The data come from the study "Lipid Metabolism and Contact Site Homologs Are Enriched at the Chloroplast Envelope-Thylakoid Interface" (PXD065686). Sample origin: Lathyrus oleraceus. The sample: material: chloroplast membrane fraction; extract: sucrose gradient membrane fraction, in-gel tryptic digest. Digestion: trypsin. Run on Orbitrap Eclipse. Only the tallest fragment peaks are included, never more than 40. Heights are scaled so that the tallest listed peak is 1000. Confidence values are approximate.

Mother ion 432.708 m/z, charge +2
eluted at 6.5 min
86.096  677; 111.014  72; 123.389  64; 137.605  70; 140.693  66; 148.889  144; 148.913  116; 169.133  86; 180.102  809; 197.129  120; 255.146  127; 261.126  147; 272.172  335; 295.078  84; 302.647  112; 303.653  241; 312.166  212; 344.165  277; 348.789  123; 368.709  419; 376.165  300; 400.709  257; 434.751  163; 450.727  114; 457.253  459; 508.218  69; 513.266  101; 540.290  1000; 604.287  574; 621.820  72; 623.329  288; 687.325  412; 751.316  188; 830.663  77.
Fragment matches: y2 +PR at 272.172 | y4 +GQ at 457.253 | y5 +M(+15.99) at 604.287 | y5^2+ at 302.647 | y6 +M(+15.99) at 751.316 | y6^2+ at 376.165 | b2 +IM(+15.99) at 261.126 | y2-17 at 255.146 | y5-64 at 540.290 | y6-64 at 687.325 | y6-64^2+ at 344.165 | b2-64 at 197.129 | precursor-64^2+ at 400.709 | imm L/I at 86.096
Potential peptides:
1) IM(+15.99)M(+15.99)GQPR	99%
Mods: oxidation on M2 and oxidation on M3
Monoisotopic mass: 863.3993 Da
Share of listed intensity explained: 60%
Bonds covered: 4 of 6
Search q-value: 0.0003
Residues the ladder does not order: G4-Q5, P6-R7